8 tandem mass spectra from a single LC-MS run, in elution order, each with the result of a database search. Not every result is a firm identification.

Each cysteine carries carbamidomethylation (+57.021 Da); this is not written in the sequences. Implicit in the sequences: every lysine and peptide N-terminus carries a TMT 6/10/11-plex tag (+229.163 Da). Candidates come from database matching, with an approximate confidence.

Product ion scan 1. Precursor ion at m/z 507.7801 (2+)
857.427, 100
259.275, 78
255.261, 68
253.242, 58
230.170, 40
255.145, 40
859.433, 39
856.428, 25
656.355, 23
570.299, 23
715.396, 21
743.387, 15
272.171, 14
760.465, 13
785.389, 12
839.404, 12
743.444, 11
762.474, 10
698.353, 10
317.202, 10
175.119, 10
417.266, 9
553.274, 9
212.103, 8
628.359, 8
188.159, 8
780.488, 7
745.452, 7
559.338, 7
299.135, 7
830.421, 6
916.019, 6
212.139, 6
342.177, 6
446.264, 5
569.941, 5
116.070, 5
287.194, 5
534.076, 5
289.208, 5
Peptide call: SQPNSPR
Reliability: 0.80
Matched peaks: y1 (175.119); intact tag (230.170); y2-NH3 (255.145); y2 (272.171); a1 (289.208); PNS internal (299.135); b1 (317.202); y3-NH3 (342.177); a2 (417.266); y5-NH3 (553.274); y5 (570.299); a4 (628.359); b4 (656.355); y6 (698.353); a5 (715.396); b5 (743.387)

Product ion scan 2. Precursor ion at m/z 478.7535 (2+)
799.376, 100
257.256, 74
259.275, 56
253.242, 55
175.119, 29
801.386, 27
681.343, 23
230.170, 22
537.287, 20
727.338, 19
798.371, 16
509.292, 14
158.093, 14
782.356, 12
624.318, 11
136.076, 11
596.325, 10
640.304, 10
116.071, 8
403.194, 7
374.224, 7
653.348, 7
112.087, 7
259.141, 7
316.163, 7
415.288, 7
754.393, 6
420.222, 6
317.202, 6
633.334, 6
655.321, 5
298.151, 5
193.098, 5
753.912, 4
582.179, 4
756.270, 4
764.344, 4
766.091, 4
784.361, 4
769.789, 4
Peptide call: SGYSGTR
Reliability: 0.90
Matched peaks: R-NH3 immonium (112.087); Y immonium (136.076); y1-NH3 (158.093); y1 (175.119); intact tag (230.170); y2-NH3 (259.141); y3-NH3 (316.163); b1 (317.202); b2 (374.224); y4-NH3 (403.194); y4 (420.222); a3 (509.292); b3 (537.287); a4 (596.325); b4 (624.318); y6 (640.304); a5 (653.348); b5 (681.343)

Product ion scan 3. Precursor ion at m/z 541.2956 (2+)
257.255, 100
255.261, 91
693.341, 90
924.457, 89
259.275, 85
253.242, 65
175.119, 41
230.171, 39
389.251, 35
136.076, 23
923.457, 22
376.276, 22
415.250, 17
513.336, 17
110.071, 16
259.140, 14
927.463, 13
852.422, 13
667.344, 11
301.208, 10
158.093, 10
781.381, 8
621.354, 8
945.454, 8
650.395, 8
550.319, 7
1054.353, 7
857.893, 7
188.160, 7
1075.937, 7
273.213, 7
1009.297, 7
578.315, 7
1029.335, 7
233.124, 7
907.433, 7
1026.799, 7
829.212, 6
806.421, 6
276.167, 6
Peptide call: ANYDITR
Reliability: 0.90
Matched peaks: Y immonium (136.076); y1-NH3 (158.093); y1 (175.119); intact tag (230.171); y2-NH3 (259.140); a1 (273.213); y2 (276.167); b1 (301.208); y3 (389.251); b2 (415.250); a3 (550.319); b3 (578.315); y5 (667.344); b4 (693.341); y6 (781.381); b5 (806.421)

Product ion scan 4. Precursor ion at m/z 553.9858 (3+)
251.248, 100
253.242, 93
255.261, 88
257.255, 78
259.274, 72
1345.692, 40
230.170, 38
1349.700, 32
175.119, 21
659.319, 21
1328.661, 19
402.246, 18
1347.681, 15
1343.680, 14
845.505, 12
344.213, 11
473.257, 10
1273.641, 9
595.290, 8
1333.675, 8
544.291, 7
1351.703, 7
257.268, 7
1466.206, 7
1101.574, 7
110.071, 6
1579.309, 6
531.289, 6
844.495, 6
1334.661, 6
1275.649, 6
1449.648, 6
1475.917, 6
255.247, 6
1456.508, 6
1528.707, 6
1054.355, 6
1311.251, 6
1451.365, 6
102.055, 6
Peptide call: NEADKIELNR
Reliability: 0.90
Matched peaks: E immonium (102.055); y1 (175.119); intact tag (230.170); b1 (344.213); y3 (402.246); b2 (473.257); y4 (531.289); b3 (544.291); b4 (659.319)

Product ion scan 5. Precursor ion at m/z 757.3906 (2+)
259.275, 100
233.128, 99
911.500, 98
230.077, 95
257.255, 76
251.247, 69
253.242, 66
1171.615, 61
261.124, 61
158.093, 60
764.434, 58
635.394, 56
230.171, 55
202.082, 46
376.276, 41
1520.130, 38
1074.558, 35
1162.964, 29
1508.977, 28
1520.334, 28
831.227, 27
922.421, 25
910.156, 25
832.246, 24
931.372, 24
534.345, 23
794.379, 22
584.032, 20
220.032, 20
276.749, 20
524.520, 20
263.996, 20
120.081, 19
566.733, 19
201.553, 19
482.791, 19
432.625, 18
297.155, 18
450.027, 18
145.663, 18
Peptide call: no peptide assigned

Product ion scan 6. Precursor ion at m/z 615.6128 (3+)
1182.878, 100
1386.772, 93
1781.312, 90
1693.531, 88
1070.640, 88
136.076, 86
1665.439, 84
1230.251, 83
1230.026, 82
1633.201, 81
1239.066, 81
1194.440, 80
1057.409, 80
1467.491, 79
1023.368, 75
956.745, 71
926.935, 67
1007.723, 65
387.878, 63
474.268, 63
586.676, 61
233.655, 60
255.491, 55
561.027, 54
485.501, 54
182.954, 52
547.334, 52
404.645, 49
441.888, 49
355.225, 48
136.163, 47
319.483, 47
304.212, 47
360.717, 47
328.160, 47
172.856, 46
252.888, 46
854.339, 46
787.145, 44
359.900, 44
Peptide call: unassigned

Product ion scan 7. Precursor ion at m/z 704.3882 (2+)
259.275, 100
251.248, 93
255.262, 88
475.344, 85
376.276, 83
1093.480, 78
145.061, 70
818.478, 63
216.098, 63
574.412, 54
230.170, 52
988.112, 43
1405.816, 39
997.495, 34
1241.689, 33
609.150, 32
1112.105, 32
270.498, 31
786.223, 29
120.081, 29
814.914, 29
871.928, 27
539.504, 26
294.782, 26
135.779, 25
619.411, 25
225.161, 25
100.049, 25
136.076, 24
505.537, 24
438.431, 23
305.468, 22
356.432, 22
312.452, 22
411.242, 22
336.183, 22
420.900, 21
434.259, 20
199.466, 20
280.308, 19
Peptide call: unidentified

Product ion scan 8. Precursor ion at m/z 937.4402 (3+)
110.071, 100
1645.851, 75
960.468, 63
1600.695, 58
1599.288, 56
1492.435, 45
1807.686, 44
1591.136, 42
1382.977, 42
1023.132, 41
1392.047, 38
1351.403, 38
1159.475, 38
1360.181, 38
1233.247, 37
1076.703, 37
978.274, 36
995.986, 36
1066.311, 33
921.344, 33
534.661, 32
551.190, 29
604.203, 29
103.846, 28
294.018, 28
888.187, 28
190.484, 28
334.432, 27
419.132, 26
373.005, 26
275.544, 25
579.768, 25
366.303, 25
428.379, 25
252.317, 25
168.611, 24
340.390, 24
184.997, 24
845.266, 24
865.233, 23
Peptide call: unassigned

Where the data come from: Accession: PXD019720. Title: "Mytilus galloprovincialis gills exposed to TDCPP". Sample organism: Mytilus galloprovincialis. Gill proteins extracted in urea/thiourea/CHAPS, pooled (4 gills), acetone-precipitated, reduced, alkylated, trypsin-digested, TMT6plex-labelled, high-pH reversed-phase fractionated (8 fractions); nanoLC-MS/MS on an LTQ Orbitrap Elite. Experimental condition: run type: fraction series; material: gills; mixed conditions: control, solvent control (acetone) and TDCPP 10 µg/L at 7 and 28 days; extract: high pH reversed-phase peptide fraction; fraction: fraction 2. Protease used: trypsin. Mass spectrometer: LTQ Orbitrap Elite.